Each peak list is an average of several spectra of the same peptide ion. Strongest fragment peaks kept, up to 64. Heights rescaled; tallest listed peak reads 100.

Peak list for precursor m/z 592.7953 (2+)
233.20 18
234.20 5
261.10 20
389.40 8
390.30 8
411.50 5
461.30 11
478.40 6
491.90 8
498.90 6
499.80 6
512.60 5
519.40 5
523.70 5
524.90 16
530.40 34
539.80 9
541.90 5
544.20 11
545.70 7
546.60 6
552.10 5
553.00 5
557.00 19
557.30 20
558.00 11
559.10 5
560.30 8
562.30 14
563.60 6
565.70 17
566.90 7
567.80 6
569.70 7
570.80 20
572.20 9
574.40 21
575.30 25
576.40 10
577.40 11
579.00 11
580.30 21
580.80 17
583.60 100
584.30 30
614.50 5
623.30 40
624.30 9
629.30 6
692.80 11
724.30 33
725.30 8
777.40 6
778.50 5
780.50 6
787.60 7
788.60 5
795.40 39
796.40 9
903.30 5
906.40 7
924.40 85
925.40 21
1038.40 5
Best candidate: FLEATPYESK, very high
PTMs: none; Molecular formula: C55H81N11O18; Calculated monoisotopic mass: 1183.5761 Da; Matched intensity: 49%; Bond coverage: 6 of 9; Protein: Uncharacterized protein C683.02c (SPAC683.02c, Q9HFF2); Species: Schizosaccharomyces pombe
Peaks accounted for:
233.20 18 a2
234.20 5 ?
261.10 20 b2
389.40 8 ?
390.30 8 b3
411.50 5 ?
461.30 11 b4
478.40 6 ?
491.90 8 ?
498.90 6 ?
499.80 6 ?
512.60 5 ?
519.40 5 y9++
523.70 5 ?
524.90 16 ?
530.40 34 ?
539.80 9 ?
541.90 5 ?
544.20 11 b5-H2O
545.70 7 ?
546.60 6 ?
552.10 5 ?
553.00 5 ?
557.00 19 ?
557.30 20 ?
558.00 11 ?
559.10 5 ?
560.30 8 ?
562.30 14 b5
563.60 6 ?
565.70 17 ?
566.90 7 ?
567.80 6 ?
569.70 7 ?
570.80 20 ?
572.20 9 ?
574.40 21 ?
575.30 25 ?
576.40 10 ?
577.40 11 ?
579.00 11 ?
580.30 21 ?
580.80 17 ?
583.60 100 p-H2O++
584.30 30 ?
614.50 5 ?
623.30 40 y5
624.30 9 y5 iso1
629.30 6 ?
692.80 11 ?
724.30 33 y6
725.30 8 y6 iso1
777.40 6 y7-H2O
778.50 5 ?
780.50 6 ?
787.60 7 ?
788.60 5 ?
795.40 39 y7
796.40 9 y7 iso1
903.30 5 ?
906.40 7 y8-H2O
924.40 85 y8
925.40 21 y8 iso1
1038.40 5 b9

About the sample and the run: The sample comes from Schizosaccharomyces pombe. Fragmented using CID. Expect fragment mass errors of up to 0.5 m/z.